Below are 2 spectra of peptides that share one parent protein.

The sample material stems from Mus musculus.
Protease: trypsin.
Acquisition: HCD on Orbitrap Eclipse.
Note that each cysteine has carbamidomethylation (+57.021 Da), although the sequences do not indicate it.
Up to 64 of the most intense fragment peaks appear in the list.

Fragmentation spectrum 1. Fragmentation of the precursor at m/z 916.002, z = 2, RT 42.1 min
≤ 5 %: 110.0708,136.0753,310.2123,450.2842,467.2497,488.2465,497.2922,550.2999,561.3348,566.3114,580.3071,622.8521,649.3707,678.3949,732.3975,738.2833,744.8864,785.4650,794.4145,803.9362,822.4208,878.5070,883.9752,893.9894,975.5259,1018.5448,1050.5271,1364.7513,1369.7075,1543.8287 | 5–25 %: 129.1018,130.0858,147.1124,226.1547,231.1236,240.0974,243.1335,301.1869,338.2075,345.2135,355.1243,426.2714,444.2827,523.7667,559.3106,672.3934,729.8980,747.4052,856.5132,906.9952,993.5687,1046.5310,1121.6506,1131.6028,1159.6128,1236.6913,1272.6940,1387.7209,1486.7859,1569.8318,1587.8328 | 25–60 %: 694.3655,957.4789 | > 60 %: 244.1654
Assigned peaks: y1 +K = 147.1124; y2 +P = 244.1654; y3 +T = 345.2135; y4 +V = 444.2827; y5 +D = 559.3106; y6 +L = 672.3934; y7 +L = 785.4650; y8 +A = 856.5132; y9 +H = 993.5687; y9^2 = 497.2922; y10 +K = 1121.6506; y10^2 = 561.3348; y11 +D = 1236.6913; y12 +Q = 1364.7513; y13^2 +E = 747.4052; y14^2 +I = 803.9362; b3 +(-17.03)-QII = 338.2075; b4 +E = 467.2497; b8^2 = 488.2465; b9 +A = 1046.5310; b9^2 = 523.7667; b10 +L = 1159.6128; b10^2 = 580.3071; b11 +L = 1272.6940; b12 +D = 1387.7209; b12^2 = 694.3655; b13 +V = 1486.7859; b14 +T = 1587.8328; b14^2 = 794.4145; y1-18 = 129.1018; y1-17 = 130.0858; y2-18 = 226.1547; y4-18 = 426.2714; b8-18 = 957.4789; b12-18 = 1369.7075; b14-18 = 1569.8318; a3 = 310.2123; p-18^2 = 906.9952; internal IE = 243.1335; internal KHAL = 450.2842; imm H = 110.0708
Top hit: (-17.03)-QIIEQDKHALLDVTPK (99%)

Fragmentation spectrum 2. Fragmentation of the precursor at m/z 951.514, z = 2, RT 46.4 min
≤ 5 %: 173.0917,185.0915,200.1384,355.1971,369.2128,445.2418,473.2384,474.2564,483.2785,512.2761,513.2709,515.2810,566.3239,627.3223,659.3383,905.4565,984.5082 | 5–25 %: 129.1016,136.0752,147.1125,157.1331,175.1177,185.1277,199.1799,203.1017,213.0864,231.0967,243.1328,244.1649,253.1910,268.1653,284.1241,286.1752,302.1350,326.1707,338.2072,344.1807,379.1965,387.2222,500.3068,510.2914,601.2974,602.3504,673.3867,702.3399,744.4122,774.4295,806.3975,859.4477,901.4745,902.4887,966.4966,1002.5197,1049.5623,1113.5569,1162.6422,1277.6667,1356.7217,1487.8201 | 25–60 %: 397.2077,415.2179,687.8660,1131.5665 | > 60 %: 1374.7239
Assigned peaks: y1 +K = 147.1125; y2 +P = 244.1649; y4 +TE = 474.2564; y5 +K = 602.3504; y6 +A = 673.3867; y7 +T = 774.4295; y8 +Q = 902.4887; y9 +F = 1049.5623; y10 +L = 1162.6422; y11 +D = 1277.6667; y12 +P = 1374.7239; y12^2 = 687.8660; y13 +L = 1487.8201; y13^2 = 744.4122; y15^2 +TE = 859.4477; b2 +LA = 185.1277; b3 +T = 286.1752; b4 +E = 415.2179; y1-18 = 129.1016; y3-18 = 355.1971; y12-18 = 1356.7217; b3-18 = 268.1653; b4-18 = 397.2077; b5-18 = 510.2914; a2 = 157.1331; a4 = 387.2222; internal AT = 173.0917; internal PD-28 = 185.0915; internal AK = 200.1384; internal TE-28 = 203.1017; internal PD = 213.0864; internal TE = 231.0967; internal EL = 243.1328; internal ATE-18 = 284.1241; internal ATE = 302.1350; internal LPD = 326.1707; internal TEL = 344.1807; internal PDLF = 473.2384; internal PDLFQ = 601.2974; internal PDLFQT = 702.3399
Top hit: LATELPDLFQTAKTEPK (99%)

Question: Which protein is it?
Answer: Tight junction protein 2 (Tjp2, Q9Z0U1).

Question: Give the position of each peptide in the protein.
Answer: LATELPDLFQTAKTEPK (729-745), QIIEQDKHALLDVTPK (763-778).

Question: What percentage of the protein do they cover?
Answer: Covered residues: 33/1167 (3%).